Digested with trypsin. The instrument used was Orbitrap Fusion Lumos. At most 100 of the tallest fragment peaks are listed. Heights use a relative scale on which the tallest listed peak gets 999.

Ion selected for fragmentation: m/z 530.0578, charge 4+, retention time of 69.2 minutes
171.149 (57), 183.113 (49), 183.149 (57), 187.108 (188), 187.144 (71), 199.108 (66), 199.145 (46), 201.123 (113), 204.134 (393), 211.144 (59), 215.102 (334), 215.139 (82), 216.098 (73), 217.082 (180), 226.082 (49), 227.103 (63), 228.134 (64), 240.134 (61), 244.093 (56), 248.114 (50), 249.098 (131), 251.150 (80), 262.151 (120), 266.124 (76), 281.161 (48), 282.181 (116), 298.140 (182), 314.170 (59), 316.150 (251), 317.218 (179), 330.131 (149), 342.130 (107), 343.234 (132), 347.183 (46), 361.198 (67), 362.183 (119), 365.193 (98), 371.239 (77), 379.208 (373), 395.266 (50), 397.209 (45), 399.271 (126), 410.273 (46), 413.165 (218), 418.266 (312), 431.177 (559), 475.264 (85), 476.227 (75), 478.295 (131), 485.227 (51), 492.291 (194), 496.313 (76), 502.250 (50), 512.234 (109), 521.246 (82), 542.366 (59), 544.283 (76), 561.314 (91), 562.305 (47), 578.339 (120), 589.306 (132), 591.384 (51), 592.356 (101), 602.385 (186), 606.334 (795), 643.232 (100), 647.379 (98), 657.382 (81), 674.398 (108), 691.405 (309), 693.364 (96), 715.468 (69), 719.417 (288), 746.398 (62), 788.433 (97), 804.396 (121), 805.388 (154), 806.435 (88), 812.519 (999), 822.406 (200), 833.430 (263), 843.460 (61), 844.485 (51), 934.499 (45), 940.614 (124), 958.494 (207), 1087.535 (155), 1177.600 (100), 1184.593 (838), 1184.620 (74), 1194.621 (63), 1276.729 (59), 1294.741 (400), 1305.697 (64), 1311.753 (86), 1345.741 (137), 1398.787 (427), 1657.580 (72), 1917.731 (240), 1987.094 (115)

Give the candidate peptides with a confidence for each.
LQHLNISQNEKPLALTIGK (confidence 0.99)

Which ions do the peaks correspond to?
204.134 (y2) | 317.218 (y3) | 418.266 (y4) | 602.385 (y6) | 715.468 (y7) | 812.519 (y8) | 940.614 (y9) | 592.356 (y11^2) | 1311.753 (y12) | 1398.787 (y13) | 379.208 (b3) | 492.291 (b4) | 606.334 (b5) | 719.417 (b6) | 934.499 (b8) | 1177.600 (b10) | 589.306 (b10^2) | 1305.697 (b11) | 187.108 (y2-NH3) | 201.123 (y4-NH3^2) | 1294.741 (y12-NH3) | 647.379 (y12-H2O^2) | 1987.094 (y18-NH3) | 361.198 (b3-H2O) | 362.183 (b3-NH3) | 475.264 (b4-NH3) | 788.433 (b7-H2O) | 693.364 (b12-NH3^2) | 578.339 (a5) | 183.149 (internal PL-CO) | 187.144 (internal LT-CO) | 211.144 (internal PL) | 215.139 (internal LT) | 216.098 (internal SQ) | 226.082 (internal NE-H2O) | 228.134 (internal LN) | 244.093 (internal NE) | 251.150 (internal HL) | 282.181 (internal PLA) | 365.193 (internal HLN) | 395.266 (internal PLAL) | 410.273 (internal KPLA) | 496.313 (internal PLALT)
Further peaks fit a co-eluting peptide: QHLLSQDLPEDWDAKPVK (4+), giving 266.124 (b2) | 343.234 (y3) | 542.366 (y5) | 822.406 (b7) | 958.494 (y8) | 1087.535 (y9) | 1184.593 (y10)